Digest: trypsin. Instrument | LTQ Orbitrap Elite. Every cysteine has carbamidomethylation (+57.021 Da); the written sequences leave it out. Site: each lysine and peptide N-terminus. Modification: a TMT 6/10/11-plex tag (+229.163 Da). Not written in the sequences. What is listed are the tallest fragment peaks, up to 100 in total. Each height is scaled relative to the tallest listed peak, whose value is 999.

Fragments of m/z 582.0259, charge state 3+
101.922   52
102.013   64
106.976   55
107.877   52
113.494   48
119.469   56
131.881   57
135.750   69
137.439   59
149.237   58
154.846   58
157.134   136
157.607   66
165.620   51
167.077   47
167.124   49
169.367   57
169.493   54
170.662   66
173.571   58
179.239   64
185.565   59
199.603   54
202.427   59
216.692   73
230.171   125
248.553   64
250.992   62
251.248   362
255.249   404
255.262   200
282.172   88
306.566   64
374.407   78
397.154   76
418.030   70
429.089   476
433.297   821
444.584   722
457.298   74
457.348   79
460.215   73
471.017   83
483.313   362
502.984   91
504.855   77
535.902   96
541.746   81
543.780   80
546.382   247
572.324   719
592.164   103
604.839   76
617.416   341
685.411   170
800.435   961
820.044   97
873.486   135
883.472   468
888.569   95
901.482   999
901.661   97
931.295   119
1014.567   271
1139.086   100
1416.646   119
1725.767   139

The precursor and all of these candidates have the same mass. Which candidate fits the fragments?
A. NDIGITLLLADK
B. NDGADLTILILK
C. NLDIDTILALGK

NLDIDTILALGK, listed as C. The matched b and y ions number 1 for A, 0 for B and 9 for C.

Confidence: confident, 99%
Fragment annotation: 901.482 is b6, 800.435 is b5, 433.297 is y2, 572.324 is b3, 883.472 is b6-H2O, 617.416 is y4, 1014.567 is b7, 546.382 is y3, 685.411 is b4, 873.486 is a6, 230.171 is tag ion, 457.298 is b2